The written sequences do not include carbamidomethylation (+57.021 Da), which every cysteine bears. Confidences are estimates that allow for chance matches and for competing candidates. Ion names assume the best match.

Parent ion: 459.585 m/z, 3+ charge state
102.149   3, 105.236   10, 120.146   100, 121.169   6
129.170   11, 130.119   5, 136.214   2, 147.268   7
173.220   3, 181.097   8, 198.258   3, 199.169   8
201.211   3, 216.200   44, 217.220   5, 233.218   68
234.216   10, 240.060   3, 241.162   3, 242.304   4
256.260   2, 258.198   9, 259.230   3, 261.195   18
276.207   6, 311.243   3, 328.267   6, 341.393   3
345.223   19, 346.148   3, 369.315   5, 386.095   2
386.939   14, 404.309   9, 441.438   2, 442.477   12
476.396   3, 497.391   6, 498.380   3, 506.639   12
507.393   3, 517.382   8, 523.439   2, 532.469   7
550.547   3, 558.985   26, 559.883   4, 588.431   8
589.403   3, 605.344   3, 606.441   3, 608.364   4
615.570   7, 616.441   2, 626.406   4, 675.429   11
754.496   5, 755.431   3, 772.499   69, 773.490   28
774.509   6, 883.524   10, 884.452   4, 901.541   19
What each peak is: 755.431 y7-17
Proposed peptides:
1) FLSQEPSALKEK, 0.60
Neutral mass: 1375.733 Da

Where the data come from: Sample details: run type: standard. Precursor fragmentation: HCD. No biological sample was used; the peptides were synthesised.